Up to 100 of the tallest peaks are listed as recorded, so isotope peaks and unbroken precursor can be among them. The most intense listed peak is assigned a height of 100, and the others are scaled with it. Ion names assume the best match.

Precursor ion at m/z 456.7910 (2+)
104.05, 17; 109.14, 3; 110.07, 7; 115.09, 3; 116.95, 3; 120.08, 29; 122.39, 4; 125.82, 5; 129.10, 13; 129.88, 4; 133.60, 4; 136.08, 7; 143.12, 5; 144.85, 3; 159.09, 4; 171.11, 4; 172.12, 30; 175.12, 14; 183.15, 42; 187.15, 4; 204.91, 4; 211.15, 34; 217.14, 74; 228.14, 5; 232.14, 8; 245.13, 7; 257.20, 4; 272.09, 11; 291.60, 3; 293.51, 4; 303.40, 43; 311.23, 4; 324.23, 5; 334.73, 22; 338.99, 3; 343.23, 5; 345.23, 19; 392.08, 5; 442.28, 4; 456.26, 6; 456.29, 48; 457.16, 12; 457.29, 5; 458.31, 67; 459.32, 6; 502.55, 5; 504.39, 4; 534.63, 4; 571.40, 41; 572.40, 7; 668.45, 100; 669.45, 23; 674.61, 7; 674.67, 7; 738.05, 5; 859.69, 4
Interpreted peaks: 104.05 (Imm-M); 143.12 (internal-LG-CO); 171.11 (internal-LG); 175.12 (y1); 183.15 (internal-LP-CO); 211.15 (internal-LP); 217.14 (a2); 232.14 (y2); 245.13 (b2); 324.23 (internal-LPL); 334.73 (y6++); 345.23 (y3); 571.40 (y5); 572.40 (y5 isotope); 668.45 (y6); 669.45 (y6 isotope)
First choice: MLPLILGR
Certainty: 0.98
Mods: none; Formula: C42H77N11O9S; Calculated mass: 911.5626 Da; Precursor mass error: +5.3 ppm; Share of listed intensity explained: 51%; Cleavages seen: 5 of 7; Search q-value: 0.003; Protein's organism: Drosophila melanogaster; Measured neutral mass: 911.567 Da; Order not shown by the fragments: M1-L2

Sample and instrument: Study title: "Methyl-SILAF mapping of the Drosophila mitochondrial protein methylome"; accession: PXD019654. Sample source (organism): Drosophila melanogaster. Proteins were cut into peptides with trypsin. Method used for fragmentation: HCD.